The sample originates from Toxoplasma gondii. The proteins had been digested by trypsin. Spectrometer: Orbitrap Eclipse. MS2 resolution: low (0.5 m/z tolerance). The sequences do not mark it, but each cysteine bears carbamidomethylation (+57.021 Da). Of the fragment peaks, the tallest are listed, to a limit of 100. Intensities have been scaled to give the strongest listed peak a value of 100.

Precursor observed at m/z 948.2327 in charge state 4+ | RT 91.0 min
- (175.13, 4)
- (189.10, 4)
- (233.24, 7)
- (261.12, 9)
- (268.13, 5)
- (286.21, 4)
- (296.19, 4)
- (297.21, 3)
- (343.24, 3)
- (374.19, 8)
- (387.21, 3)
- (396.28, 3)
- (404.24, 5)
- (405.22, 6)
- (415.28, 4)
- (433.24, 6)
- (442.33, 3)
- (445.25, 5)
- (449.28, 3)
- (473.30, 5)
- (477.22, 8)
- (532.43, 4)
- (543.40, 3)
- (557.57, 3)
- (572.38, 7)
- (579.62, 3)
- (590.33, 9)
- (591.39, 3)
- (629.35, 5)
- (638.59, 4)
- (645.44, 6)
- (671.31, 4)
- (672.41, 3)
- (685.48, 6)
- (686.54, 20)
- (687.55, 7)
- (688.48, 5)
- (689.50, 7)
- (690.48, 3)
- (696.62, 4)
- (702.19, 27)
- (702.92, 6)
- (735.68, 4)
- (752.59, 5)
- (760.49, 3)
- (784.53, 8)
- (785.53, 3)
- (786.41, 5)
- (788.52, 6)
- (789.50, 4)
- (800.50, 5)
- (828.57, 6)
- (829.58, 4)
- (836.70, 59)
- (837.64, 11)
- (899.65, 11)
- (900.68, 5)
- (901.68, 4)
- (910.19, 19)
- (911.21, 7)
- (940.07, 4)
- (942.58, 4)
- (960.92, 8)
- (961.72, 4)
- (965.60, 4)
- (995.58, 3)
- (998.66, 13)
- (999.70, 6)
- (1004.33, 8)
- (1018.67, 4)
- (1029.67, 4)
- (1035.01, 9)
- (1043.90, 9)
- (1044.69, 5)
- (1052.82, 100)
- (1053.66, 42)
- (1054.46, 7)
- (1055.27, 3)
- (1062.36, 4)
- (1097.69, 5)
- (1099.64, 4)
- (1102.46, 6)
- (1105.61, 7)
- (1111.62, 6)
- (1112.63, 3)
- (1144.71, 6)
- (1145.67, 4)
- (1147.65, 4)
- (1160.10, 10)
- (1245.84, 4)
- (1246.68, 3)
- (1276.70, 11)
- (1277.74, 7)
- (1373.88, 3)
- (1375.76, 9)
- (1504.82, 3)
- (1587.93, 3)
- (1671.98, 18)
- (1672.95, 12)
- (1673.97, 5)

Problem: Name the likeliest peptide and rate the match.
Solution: DTPYIVVDKLTQVDVPSTFPAQVEEEEDLKASAR
Estimated confidence: confident

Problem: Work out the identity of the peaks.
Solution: y1 (175.13); a2 (189.10); a3 (286.21); b3-H2O (296.19); y4 (404.24); a4 (449.28); b4 (477.22); y5 (532.43); b5-H2O (572.38); b5 (590.33); b5 M+1 (591.39); y6 (645.44); b6 (689.50); b6 M+1 (690.48); y19+++ (702.19); y7 (760.49); b7 (788.52); b7 M+1 (789.50); y15++ (836.70); y16++ (910.19); y9 (1018.67); y28+++ (1035.01); y19-H2O++ or y19-NH3++ (1043.90); y19++ (1052.82); b10 (1144.71); b10 M+1 (1145.67); y10 (1147.65); b11 (1245.84); b11 M+1 (1246.68); y11 (1276.70); y11 M+1 (1277.74); b12 (1373.88); y12 (1375.76); b14 (1587.93); y15 (1671.98); y15 M+1 (1672.95)

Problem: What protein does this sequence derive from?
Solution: Uncharacterized protein (TGME49_246720, A0A125YIW9), residues 401 to 434.

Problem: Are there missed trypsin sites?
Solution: 2 found, after K9 and K30.